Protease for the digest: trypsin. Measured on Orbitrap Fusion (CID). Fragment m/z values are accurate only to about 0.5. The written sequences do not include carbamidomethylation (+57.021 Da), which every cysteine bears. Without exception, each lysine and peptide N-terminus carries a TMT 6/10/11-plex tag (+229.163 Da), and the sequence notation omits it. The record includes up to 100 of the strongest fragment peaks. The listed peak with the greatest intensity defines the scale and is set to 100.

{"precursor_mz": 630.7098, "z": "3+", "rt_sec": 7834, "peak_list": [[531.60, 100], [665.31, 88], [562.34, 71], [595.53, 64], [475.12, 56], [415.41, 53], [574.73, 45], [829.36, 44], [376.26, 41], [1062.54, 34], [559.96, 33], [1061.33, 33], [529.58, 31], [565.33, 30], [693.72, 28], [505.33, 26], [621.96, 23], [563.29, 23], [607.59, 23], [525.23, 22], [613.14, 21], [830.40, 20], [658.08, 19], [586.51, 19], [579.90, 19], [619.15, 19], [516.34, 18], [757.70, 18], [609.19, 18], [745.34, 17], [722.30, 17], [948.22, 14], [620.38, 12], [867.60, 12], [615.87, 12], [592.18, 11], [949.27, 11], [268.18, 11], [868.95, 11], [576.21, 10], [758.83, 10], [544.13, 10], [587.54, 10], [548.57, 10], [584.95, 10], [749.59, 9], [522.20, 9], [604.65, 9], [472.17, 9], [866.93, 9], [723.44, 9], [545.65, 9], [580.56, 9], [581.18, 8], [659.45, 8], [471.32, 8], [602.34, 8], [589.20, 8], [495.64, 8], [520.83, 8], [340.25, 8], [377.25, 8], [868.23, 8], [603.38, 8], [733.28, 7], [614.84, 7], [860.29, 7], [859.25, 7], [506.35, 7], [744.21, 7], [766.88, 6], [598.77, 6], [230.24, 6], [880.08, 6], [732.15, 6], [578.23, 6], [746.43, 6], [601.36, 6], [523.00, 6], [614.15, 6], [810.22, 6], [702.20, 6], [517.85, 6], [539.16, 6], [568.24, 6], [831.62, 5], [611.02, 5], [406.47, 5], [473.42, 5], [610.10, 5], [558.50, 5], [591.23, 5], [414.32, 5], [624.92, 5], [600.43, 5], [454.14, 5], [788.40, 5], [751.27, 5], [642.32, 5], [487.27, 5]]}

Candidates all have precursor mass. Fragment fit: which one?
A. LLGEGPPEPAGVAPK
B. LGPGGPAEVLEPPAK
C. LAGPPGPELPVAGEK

Option C. Matches among the b and y ions: 6 for A, 4 for B and 16 for C.

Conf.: 0.99
Annotated peaks: 376.26 y1, 377.25 y1 iso1, 414.32 b2, 415.41 y6²⁺, 471.32 b3, 472.17 y7²⁺, 475.12 b8²⁺, 487.27 y2-H2O, 505.33 y2, 506.35 y2 iso1, 531.60 b9²⁺, 562.34 y3, 563.29 y3 iso1, 568.24 b4, 579.90 b10²⁺, 584.95 y9²⁺, 665.31 b5 or b12²⁺, 693.72 b13²⁺, 722.30 b6, 723.44 b6 iso1, 829.36 y6, 830.40 y6 iso1, 1061.33 b9